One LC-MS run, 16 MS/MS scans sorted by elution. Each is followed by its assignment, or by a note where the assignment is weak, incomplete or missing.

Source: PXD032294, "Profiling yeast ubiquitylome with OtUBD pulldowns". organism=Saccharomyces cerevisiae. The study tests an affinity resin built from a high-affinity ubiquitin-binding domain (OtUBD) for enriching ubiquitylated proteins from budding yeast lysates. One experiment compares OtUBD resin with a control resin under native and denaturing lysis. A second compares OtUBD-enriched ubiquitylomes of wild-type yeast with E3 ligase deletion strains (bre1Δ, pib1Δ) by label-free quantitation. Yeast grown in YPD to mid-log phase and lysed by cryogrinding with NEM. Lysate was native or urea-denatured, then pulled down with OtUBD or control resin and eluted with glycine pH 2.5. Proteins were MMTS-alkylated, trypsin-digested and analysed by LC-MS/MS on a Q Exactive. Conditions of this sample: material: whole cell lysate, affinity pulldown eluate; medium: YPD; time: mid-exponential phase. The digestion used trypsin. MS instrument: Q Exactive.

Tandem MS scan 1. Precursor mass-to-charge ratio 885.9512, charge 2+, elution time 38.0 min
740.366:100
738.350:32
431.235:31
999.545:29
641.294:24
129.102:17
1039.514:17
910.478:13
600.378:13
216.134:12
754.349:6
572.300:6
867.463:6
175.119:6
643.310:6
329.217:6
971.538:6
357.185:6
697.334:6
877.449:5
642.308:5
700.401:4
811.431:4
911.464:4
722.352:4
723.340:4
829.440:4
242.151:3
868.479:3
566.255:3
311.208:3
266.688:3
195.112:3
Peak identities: nothing assigned
Possible identities: unassigned

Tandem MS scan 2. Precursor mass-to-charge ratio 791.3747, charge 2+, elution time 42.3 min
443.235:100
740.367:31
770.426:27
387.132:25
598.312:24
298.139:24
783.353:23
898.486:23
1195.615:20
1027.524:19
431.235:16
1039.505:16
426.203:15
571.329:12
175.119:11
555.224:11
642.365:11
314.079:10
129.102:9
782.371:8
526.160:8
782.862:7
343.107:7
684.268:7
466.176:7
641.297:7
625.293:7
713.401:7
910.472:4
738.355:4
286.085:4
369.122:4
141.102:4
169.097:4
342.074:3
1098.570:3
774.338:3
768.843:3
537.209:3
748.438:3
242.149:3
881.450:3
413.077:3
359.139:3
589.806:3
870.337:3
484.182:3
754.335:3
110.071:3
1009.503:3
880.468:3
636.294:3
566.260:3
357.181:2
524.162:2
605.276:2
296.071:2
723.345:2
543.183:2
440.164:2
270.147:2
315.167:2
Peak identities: nothing assigned
Possible identities: no peptide assigned

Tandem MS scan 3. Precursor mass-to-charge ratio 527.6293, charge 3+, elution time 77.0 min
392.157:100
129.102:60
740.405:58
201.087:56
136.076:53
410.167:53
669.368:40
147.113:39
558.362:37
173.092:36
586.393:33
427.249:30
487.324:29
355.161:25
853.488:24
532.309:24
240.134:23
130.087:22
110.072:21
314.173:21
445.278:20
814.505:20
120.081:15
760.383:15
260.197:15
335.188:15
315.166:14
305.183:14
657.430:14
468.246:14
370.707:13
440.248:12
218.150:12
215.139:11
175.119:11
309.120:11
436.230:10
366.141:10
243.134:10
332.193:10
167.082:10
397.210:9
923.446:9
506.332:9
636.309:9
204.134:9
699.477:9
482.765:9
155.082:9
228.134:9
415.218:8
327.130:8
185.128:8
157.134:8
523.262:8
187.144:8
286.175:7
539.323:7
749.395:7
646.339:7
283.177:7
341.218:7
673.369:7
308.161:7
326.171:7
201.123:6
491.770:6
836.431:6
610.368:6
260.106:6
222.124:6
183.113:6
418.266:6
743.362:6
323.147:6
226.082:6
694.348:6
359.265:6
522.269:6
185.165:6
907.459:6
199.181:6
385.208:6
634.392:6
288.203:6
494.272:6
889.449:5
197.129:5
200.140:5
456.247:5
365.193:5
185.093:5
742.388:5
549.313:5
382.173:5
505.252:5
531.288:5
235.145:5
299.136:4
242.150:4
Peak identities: 129.102 = y1-H2O; 130.087 = y1-NH3; 136.076 = immonium Y; 147.113 = y1; 204.134 = y2; 315.166 = y3-NH3; 332.193 = y3; 445.278 = y4; 558.362 = y5; 646.339 = b6; 657.430 = y6; 743.362 = b7-NH3; 760.383 = b7; 923.446 = b8
Possible identities:
1) KTVDTTNYVILQGK isolated at M+1	90%
Molecular formula: C70H118N18O23

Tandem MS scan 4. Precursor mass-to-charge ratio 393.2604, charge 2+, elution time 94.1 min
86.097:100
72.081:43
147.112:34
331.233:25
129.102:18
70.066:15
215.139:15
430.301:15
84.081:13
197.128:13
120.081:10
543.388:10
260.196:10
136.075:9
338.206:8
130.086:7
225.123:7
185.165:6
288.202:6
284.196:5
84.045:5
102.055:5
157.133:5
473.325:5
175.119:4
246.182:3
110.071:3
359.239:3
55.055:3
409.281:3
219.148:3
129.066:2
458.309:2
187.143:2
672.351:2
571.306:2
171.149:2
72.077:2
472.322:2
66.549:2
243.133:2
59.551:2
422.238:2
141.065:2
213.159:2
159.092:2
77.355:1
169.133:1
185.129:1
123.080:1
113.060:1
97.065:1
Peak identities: 72.081 = immonium V; 84.045 = immonium E-H2O; 84.081 = immonium K-NH3; 86.097 = immonium L/I; 102.055 = a1; 129.102 = y1-H2O; 130.086 = y1-NH3; 147.112 = y1; 157.133 = AL-CO internal; 185.129 = AL internal; 185.165 = LV-CO internal; 213.159 = LV internal; 215.139 = a2; 225.123 = b2-H2O; 243.133 = b2; 260.196 = y2; 284.196 = LVA internal; 331.233 = y3; 338.206 = b3-H2O; 430.301 = y4; 543.388 = y5
Possible identities:
1) ELLVALK	85%
Molecular formula: C37H68N8O10

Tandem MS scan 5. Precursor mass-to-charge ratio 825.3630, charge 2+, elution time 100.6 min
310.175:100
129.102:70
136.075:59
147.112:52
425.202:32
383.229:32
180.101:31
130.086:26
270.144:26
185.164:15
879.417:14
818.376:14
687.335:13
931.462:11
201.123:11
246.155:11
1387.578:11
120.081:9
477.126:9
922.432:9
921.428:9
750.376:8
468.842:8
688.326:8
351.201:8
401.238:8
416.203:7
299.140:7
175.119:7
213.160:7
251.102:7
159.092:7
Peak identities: nothing assigned
Possible identities: no peptide assigned

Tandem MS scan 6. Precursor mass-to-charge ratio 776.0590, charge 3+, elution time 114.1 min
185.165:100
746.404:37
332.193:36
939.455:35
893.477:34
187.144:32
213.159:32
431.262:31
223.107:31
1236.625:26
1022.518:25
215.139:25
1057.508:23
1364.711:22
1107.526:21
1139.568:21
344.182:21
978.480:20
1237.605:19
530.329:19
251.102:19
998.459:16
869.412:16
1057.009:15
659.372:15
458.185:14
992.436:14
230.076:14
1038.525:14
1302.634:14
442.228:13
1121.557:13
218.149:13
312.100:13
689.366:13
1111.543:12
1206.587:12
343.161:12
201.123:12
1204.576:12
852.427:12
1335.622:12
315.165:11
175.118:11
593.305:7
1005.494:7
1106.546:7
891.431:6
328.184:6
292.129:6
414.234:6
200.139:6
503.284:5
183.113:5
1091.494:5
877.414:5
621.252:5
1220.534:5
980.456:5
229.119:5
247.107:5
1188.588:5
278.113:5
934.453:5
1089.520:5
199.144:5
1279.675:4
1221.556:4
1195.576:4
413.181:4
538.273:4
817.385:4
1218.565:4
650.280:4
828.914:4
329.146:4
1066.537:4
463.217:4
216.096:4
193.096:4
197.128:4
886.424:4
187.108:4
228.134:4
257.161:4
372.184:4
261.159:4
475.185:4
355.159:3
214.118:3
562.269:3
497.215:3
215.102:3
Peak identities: 185.165 = a2; 187.108 = VD-CO internal; 199.144 = VV internal; 200.139 = y2-H2O; 201.123 = y2-NH3; 213.159 = b2; 214.118 = VN internal; 215.102 = VD internal; 218.149 = y2; 228.134 = NL internal; 229.119 = LD internal; 230.076 = DN internal; 257.161 = QK internal; 292.129 = YQ internal; 315.165 = y3-NH3; 328.184 = b3; 329.146 = VDN internal; 332.193 = y3; 343.161 = DNL internal; 414.234 = y4-NH3; 431.262 = y4; 442.228 = b4; 458.185 = DNLD internal; 463.217 = VEFS internal; 530.329 = y5; 659.372 = y6; 746.404 = y7; 877.414 = y15-NH3^2; 893.477 = y8; 939.455 = b16-NH3^2; 1005.494 = y9-NH3; 1022.518 = y9; 1057.009 = y18^2; 1057.508 = y18^2 iso1; 1106.546 = y19^2; 1204.576 = b10; 1236.625 = y11; 1364.711 = y12
Possible identities:
1) IVDNLDYQKDVEFSEVVNAK isolated at M+1	90%
Molecular formula: C103H161N25O36

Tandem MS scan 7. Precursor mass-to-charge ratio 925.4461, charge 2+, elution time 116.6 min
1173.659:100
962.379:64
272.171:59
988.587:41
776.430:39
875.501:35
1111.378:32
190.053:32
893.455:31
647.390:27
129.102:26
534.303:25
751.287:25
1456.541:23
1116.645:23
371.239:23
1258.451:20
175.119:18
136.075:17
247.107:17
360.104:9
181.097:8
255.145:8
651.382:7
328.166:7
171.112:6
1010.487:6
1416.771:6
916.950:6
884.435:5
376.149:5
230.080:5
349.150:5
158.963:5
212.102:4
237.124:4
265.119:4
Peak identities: nothing assigned
Possible identities: none found

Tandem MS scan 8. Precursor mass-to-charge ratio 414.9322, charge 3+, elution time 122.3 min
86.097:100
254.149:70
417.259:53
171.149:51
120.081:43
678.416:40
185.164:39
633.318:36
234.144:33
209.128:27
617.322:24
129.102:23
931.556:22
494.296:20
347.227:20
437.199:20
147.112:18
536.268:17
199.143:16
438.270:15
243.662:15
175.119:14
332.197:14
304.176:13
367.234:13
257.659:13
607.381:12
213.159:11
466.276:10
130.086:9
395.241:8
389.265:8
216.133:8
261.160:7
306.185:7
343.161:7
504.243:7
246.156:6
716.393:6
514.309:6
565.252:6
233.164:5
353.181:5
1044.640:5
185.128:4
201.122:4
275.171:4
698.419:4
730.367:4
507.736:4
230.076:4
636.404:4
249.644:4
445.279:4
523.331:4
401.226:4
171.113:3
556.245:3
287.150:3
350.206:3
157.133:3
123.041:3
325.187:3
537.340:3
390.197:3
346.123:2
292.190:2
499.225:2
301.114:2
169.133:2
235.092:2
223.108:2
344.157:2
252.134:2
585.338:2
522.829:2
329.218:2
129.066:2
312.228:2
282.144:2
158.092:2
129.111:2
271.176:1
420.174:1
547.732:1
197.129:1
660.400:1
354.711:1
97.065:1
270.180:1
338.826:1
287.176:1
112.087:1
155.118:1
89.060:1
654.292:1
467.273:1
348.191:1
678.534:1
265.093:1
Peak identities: nothing assigned
Possible identities: unknown

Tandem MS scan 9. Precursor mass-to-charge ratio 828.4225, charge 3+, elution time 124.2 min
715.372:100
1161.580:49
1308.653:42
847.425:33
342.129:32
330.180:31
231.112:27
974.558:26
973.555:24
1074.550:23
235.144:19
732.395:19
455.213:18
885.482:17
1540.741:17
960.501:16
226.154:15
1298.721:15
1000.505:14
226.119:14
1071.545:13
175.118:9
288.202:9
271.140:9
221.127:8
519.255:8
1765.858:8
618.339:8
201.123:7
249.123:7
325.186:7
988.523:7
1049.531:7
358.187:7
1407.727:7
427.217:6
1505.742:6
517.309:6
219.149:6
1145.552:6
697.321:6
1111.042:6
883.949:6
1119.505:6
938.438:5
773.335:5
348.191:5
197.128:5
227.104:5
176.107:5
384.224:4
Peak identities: nothing assigned
Possible identities: none found

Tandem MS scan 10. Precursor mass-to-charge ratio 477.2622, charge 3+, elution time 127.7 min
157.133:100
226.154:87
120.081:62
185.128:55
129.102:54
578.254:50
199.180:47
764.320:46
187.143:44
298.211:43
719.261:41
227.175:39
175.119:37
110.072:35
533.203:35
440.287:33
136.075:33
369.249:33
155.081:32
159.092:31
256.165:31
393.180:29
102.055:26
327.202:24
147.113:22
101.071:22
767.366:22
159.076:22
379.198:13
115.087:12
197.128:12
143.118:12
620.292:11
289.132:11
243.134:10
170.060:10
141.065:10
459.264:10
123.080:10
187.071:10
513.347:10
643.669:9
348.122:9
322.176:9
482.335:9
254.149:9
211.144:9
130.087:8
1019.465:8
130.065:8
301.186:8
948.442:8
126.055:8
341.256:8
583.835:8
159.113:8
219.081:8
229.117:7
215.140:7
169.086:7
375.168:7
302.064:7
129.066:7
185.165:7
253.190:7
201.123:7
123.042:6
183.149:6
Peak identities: nothing assigned
Possible identities: unknown

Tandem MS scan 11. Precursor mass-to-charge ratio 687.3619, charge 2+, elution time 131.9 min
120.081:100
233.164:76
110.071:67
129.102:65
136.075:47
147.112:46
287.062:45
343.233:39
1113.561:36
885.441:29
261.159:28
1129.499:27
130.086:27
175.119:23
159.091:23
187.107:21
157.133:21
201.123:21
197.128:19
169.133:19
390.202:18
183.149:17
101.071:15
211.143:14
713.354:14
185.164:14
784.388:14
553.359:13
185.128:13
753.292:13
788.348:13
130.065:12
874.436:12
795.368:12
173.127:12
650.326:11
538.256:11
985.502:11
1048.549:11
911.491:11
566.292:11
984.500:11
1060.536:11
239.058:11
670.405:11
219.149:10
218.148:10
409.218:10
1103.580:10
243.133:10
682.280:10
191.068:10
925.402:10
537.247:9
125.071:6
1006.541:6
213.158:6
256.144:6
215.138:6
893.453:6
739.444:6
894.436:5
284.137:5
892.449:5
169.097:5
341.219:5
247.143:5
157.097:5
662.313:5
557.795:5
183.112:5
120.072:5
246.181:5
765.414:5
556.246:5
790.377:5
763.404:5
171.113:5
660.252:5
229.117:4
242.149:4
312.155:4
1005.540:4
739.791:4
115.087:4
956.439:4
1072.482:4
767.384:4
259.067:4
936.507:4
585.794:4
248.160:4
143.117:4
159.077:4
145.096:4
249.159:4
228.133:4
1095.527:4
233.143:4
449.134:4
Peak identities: 120.081 = immonium F; 129.102 = y1-H2O; 130.086 = y1-NH3; 147.112 = y1; 201.123 = y2-NH3; 218.148 = y2; 233.164 = a2; 261.159 = b2; 390.202 = b3; 566.292 = y5; 713.354 = y6; 767.384 = y7-NH3; 784.388 = y7; 885.441 = y8; 984.500 = y9; 985.502 = y9 iso1; 1095.527 = y10-H2O; 1113.561 = y10
Possible identities:
1) FIEVTAFNSFAK	95%
Molecular formula: C66H96N14O18

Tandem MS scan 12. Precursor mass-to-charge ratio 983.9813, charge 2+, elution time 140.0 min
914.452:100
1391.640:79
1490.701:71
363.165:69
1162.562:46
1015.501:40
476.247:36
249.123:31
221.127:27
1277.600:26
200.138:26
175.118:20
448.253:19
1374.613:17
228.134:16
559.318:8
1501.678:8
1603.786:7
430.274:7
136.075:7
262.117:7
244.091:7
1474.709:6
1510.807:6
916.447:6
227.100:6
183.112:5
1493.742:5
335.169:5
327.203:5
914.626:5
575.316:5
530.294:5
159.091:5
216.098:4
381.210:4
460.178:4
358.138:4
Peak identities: nothing assigned
Possible identities: no confident match

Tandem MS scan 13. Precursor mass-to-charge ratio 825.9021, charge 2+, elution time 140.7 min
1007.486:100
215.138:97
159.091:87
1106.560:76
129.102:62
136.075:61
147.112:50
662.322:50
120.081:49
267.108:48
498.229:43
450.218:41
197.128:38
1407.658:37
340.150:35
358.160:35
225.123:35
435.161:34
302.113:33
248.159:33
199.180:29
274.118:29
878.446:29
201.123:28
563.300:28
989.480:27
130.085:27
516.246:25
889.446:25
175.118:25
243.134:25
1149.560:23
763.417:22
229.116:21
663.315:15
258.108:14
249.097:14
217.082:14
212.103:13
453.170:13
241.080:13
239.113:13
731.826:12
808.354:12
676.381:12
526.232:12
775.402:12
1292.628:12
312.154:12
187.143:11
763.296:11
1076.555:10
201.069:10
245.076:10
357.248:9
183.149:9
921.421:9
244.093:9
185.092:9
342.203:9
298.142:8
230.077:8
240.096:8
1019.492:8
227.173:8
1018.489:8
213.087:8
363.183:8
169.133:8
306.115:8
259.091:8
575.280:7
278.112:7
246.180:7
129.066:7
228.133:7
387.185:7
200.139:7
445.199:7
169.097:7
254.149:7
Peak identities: nothing assigned
Possible identities: unassigned

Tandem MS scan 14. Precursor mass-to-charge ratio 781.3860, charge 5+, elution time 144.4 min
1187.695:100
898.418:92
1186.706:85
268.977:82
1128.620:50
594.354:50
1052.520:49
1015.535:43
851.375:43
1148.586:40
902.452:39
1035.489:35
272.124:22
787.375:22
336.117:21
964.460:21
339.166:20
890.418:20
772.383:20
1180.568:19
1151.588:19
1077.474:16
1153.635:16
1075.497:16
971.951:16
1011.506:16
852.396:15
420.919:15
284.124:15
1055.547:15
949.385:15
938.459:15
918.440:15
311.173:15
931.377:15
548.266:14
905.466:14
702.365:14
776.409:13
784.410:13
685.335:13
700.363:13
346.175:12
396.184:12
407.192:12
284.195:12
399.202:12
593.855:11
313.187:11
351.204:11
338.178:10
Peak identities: nothing assigned
Possible identities: no confident match

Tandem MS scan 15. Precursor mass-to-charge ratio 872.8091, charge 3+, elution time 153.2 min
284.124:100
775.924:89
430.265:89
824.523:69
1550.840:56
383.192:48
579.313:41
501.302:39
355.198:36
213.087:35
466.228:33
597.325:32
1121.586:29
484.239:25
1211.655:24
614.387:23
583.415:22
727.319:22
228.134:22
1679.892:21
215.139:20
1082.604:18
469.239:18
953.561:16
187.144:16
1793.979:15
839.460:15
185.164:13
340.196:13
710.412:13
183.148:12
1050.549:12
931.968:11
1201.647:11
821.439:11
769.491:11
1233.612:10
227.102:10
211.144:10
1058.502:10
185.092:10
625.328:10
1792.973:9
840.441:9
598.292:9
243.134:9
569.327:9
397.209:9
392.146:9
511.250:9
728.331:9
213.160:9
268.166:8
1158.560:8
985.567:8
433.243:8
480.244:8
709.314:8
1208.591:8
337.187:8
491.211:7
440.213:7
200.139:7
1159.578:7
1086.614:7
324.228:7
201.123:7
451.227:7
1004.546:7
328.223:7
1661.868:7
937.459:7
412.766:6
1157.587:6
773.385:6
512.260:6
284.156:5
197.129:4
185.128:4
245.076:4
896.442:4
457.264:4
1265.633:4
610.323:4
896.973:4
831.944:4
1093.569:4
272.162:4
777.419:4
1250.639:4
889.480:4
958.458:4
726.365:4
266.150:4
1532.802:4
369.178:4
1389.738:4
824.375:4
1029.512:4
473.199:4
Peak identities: nothing assigned
Possible identities: unknown

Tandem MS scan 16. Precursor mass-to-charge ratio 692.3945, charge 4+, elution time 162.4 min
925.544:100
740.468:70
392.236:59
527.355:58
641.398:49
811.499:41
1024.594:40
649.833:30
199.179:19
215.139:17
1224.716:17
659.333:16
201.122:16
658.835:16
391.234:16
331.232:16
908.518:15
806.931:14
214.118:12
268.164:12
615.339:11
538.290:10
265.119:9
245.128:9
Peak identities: nothing assigned
Possible identities: none found